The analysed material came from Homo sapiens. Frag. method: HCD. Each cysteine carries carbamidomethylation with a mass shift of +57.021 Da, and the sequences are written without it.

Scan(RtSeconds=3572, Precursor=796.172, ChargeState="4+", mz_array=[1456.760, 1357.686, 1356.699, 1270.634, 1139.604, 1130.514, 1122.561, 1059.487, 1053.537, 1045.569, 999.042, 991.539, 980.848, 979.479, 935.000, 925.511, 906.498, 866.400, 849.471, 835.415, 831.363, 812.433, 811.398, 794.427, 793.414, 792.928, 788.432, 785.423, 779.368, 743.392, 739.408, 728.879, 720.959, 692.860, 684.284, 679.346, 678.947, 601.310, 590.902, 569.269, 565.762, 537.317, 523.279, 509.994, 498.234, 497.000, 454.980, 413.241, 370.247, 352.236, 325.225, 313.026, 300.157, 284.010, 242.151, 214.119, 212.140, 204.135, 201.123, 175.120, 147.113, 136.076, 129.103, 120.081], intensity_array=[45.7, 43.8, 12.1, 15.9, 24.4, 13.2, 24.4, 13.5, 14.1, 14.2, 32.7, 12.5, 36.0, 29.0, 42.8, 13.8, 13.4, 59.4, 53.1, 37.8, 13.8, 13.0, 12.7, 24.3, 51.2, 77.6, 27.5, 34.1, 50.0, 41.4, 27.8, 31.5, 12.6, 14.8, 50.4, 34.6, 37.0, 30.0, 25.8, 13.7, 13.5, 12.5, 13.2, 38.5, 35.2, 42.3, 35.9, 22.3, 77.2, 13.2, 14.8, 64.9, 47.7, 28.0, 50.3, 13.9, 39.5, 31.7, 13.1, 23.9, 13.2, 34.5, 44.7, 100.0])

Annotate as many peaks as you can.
{"y1": 147.113, "y2": 204.135, "y7": 812.433, "y8": 925.511, "y10": 1139.604, "y11": 1270.634, "y12": 1357.686, "y12^2": 679.346, "y13": 1456.760, "y13^2": 728.879, "y14^2": 785.423, "y17^2": 935.000, "y18^2": 991.539, "y27^3": 980.848, "b3": 370.247, "b7": 739.408, "b10": 1053.537, "y1-H2O": 129.103, "y4-NH3^2": 201.123, "y7-H2O": 794.427, "b3-H2O": 352.236, "b8-H2O": 849.471, "internal-LDA": 300.157, "internal-LDAL": 413.241, "internal-PGSQQ": 498.234, "internal-PGSQQA": 569.269, "immonium F": 120.081}

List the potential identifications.
#1 KIQPGSQQADFLDALIVSMDVIQHETIGK [99%]

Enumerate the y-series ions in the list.
y1, y2, y7, y8, y10, y11, y12, y13, y14, y17, y18 and y27.